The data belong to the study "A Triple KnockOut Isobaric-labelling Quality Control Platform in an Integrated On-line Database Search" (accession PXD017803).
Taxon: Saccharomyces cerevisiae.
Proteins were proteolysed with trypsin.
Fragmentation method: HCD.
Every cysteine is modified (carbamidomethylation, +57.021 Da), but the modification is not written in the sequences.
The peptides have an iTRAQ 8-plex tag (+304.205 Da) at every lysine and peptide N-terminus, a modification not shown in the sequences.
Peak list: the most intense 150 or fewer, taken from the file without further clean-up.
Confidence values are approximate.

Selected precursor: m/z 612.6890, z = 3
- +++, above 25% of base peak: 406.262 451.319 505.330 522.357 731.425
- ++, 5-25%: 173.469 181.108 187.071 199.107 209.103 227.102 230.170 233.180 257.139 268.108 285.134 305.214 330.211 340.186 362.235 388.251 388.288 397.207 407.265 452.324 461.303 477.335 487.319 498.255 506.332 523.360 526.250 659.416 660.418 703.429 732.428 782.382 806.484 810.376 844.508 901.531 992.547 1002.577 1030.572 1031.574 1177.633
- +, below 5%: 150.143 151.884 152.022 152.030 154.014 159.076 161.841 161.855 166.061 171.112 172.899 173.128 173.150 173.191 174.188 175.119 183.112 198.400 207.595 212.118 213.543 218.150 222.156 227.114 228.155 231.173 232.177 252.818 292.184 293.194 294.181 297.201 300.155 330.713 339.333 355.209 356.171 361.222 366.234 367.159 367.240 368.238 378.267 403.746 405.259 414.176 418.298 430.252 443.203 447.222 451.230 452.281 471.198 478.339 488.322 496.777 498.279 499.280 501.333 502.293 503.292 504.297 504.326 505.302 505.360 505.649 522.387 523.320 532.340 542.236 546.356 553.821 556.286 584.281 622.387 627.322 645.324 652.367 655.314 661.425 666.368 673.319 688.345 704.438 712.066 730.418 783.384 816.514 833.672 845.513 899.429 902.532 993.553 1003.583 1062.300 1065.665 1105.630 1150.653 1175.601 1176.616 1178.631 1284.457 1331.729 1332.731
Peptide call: TVPELGEFHAK
Match probability: 0.99
Other possibilities: none in contention
Elemental formula: C70[13C]14H134N20[15N]2O23
Calculated mass: 1835.0403 Da
Matched intensity: 73%
Backbone bonds with an ion: 9 of 10
Species: Saccharomyces cerevisiae
What each peak is: 159.076 int GE-CO, 171.112 int LG, 181.108 int HA-CO, 187.071 int GE, 199.107 int PE-CO, 209.103 int HA, 227.102 int PE, 257.139 int FH-CO, 285.134 int FH, 300.155 int ELG, 305.214 cleaved tag, 330.211 y(3)++, 330.713 y(3)++ iso1, 340.186 int PEL, 356.171 int FHA, 378.267 a(1), 397.207 int PELG, 403.746 y(4)++, 406.262 b(1), 407.265 b(1) iso1, 414.176 int EFH, 447.222 int LGEF, 451.319 y(1), 452.324 y(1) iso1, 471.198 int GEFH, 477.335 a(2), 478.339 a(2) iso1, 487.319 b(2)-H2O, 488.322 b(2)-H2O iso1, 496.777 y(6)++, 505.330 b(2), 506.332 b(2) iso1, 522.357 y(2), 523.360 y(2) iso1, 526.250 int PELGE, 659.416 y(3), 660.418 y(3) iso1, 661.425 y(3) iso2, 666.368 y(9)++, 673.319 int PELGEF, 703.429 a(4), 704.438 a(4) iso1, 731.425 b(4), 732.428 b(4) iso1, 806.484 y(4), 816.514 a(5), 844.508 b(5), 845.513 b(5) iso1, 901.531 b(6), 902.532 b(6) iso1, 992.547 y(6), 993.553 y(6) iso1, 1002.577 a(7), 1003.583 a(7) iso1, 1030.572 b(7), 1031.574 b(7) iso1, 1105.630 y(7), 1177.633 b(8), 1178.631 b(8) iso1, 1331.729 y(9), 1332.731 y(9) iso1